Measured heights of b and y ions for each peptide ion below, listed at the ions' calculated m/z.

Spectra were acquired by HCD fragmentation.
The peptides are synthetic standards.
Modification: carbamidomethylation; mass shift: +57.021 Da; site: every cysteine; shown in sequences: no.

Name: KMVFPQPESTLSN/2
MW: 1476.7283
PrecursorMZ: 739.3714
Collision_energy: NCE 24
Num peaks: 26
133.061 34 y1
220.093 100 y2
260.143 4 b2
333.177 16 y3
359.211 34 b3
434.225 6 y4
479.247 5 b8^2
506.280 80 b4
521.257 9 y5
522.763 2 b9^2
573.287 9 b10^2
603.332 6 b5
629.829 17 b11^2
673.345 47 b12^2
731.391 77 b6
747.352 69 y7
828.444 2 b7
875.411 3 y8
957.486 20 b8
972.463 53 y9
1044.518 12 b9
1119.532 22 y10
1145.566 26 b10
1218.600 1 y11
1258.650 53 b11
1345.682 13 b12

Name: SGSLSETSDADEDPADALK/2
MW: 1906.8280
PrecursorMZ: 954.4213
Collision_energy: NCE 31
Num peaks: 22
145.061 5 b2
147.113 8 y1
232.093 30 b3
260.197 7 y2
331.234 11 y3
345.177 6 b4
432.209 6 b5
446.261 6 y4
517.298 2 y5
561.251 3 b6
614.351 100 y6
662.299 3 b7
729.378 14 y7
858.420 13 y8
973.447 14 y9
1044.484 20 y10
1159.511 17 y11
1246.543 30 y12
1294.492 2 b13
1347.591 27 y13
1476.634 12 y14
1563.666 18 y15

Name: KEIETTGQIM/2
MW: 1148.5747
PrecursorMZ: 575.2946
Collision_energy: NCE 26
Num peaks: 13
150.058 34 y1
263.142 27 y2
371.229 5 b3
380.198 1 b7^2
444.227 12 b8^2
500.271 7 b4
500.769 6 b9^2
601.319 4 b5
650.318 2 y6
702.367 9 b6
759.388 5 b7
887.447 100 b8
1000.531 43 b9

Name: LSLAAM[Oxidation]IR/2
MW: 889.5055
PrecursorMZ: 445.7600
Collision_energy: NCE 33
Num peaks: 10
175.119 40 y1
201.123 68 b2
288.203 5 y2
314.207 2 b3
345.702 4 y6^2
435.238 10 y3
506.276 53 y4
577.313 100 y5
690.397 60 y6
777.429 59 y7

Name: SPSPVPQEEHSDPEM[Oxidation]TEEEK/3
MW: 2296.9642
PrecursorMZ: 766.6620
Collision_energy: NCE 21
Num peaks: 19
185.092 27 b2
272.124 24 b3
276.155 3 y2
468.245 15 b5
504.713 3 y8^2
544.754 5 b10^2
588.270 2 b11^2
645.784 16 b12^2
674.272 3 y11^2
738.793 6 y12^2
822.399 4 b8
915.870 88 y15^2
947.394 3 b17^2
965.405 9 y16^2
1008.419 14 y8
1011.915 3 b18^2
1013.931 100 y17^2
1057.447 55 y18^2
1290.560 3 b12

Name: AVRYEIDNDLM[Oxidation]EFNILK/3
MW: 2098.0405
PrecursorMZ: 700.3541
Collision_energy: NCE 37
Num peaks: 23
147.113 36 y1
171.113 9 b2
260.197 35 y2
327.214 21 b3
373.281 11 y3
481.241 1 b8^2
487.324 16 y4
490.277 6 b4
538.754 11 b9^2
619.320 82 b5
634.392 20 y5
684.329 2 y11^2
732.404 30 b6
763.435 29 y6
847.431 67 b7
910.470 22 y7
961.474 16 b8
1023.554 3 y8
1076.501 100 b9
1138.581 1 y9
1189.585 8 b10
1336.620 1 b11
1465.663 1 b12

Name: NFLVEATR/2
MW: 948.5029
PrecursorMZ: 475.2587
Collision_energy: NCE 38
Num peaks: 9
175.119 61 y1
262.119 22 b2
276.167 4 y2
347.204 30 y3
375.203 17 b3
476.246 47 y4
575.315 100 y5
688.399 95 y6
835.467 5 y7

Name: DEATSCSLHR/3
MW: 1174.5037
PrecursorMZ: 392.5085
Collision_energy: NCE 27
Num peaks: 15
175.119 38 y1
245.077 84 b2
312.178 42 y2
316.114 6 b3
336.666 41 y5^2
380.182 91 y6^2
417.162 3 b4
425.262 27 y3
430.706 88 y7^2
466.224 66 y8^2
512.294 73 y4
530.746 4 y9^2
672.325 57 y5
759.357 100 y6
860.404 10 y7

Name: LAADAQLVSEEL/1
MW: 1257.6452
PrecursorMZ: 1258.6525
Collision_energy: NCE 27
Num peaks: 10
371.193 16 b4
442.230 11 b5
570.288 76 b6
683.372 100 b7
689.372 10 y6
782.441 95 b8
817.430 8 y7
869.473 21 b9
998.515 19 b10
1127.558 34 b11

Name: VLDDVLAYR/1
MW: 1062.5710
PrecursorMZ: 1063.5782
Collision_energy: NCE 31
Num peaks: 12
175.119 36 y1
213.160 5 b2
328.187 5 b3
338.182 7 y2
409.219 5 y3
443.214 31 b4
522.303 8 y4
542.282 19 b5
621.372 100 y5
655.366 7 b6
726.403 5 b7
736.399 64 y6

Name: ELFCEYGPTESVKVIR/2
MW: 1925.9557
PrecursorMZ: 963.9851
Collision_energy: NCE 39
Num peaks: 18
175.119 40 y1
243.134 69 b2
288.203 16 y2
387.271 21 y3
390.202 8 b3
514.809 3 y9^2
515.366 18 y4
543.319 8 y10^2
614.435 11 y5
701.467 43 y6
830.509 14 y7
931.557 10 y8
1028.610 62 y9
1085.631 100 y10
1248.695 63 y11
1377.737 22 y12
1537.768 15 y13
1684.836 4 y14

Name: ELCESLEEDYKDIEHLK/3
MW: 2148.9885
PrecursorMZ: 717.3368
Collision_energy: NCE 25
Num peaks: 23
147.113 3 y1
243.134 14 b2
260.197 3 y2
397.256 4 y3
403.165 5 b3
441.756 2 y7^2
523.287 11 y8^2
526.298 3 y4
580.801 6 y9^2
619.239 1 b5
639.382 4 y5
645.322 14 y10^2
709.844 37 y11^2
754.409 5 y6
766.386 34 y12^2
809.902 100 y13^2
874.423 74 y14^2
882.504 2 y7
954.438 77 y15^2
1010.980 2 y16^2
1045.568 2 y8
1160.595 1 y9
1289.637 1 y10

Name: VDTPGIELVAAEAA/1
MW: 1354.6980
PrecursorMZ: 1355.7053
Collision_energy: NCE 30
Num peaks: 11
215.103 3 b2
316.150 9 b3
470.225 9 b5
583.309 24 b6
712.351 56 b7
825.435 100 b8
924.504 58 b9
995.541 28 b10
1040.562 8 y11
1195.620 11 b12
1266.658 3 b13

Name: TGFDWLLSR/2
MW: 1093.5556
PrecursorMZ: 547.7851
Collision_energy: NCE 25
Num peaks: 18
159.076 36 b2
175.119 8 y1
262.151 35 y2
306.145 22 b3
337.703 4 y5^2
375.235 54 y3
395.216 1 y6^2
421.172 36 b4
468.751 27 y7^2
488.319 65 y4
497.261 3 y8^2
607.251 13 b5
674.398 73 y5
720.335 10 b6
789.425 100 y6
833.419 4 b7
936.494 38 y7
993.515 20 y8